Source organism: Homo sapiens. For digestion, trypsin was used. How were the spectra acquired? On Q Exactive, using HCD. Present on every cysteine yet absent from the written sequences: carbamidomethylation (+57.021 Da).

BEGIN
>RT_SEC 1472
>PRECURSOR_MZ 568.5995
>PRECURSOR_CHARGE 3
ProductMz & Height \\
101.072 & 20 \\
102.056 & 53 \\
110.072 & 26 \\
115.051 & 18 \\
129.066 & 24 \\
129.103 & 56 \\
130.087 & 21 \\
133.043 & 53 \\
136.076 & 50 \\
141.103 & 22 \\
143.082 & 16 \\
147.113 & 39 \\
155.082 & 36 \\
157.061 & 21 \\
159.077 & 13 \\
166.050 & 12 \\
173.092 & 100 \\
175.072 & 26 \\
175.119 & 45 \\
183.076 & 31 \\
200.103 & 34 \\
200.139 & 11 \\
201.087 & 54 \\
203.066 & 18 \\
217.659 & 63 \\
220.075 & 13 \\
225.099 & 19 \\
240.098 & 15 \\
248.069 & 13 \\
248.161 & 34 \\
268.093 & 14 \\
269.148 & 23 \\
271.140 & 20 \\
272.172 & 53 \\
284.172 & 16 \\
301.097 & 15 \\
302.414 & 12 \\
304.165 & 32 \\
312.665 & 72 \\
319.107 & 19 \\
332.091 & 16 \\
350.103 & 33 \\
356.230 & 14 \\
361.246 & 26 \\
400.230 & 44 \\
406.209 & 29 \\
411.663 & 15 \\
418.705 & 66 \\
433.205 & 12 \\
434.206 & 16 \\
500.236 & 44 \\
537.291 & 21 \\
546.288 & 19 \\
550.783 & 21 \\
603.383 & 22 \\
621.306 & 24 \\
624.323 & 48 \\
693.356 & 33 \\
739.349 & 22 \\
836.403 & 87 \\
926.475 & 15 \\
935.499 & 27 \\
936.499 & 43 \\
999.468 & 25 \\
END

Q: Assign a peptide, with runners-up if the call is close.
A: DSM[Oxidation]LK[GG]YPDSHQPR (confident)

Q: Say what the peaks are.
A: 175.119 = y1, 272.172 = y2, 400.230 = y3, 537.291 = y4, 269.148 = y4++, 624.323 = y5, 312.665 = y5++, 739.349 = y6, 836.403 = y7, 418.705 = y7++, 999.468 = y8, 500.236 = y8++, 621.306 = y9++, 203.066 = b2, 350.103 = b3, 332.091 = b3-H2O, 175.072 = a2, 101.072 = immonium Q, 110.072 = immonium H, 136.076 = immonium Y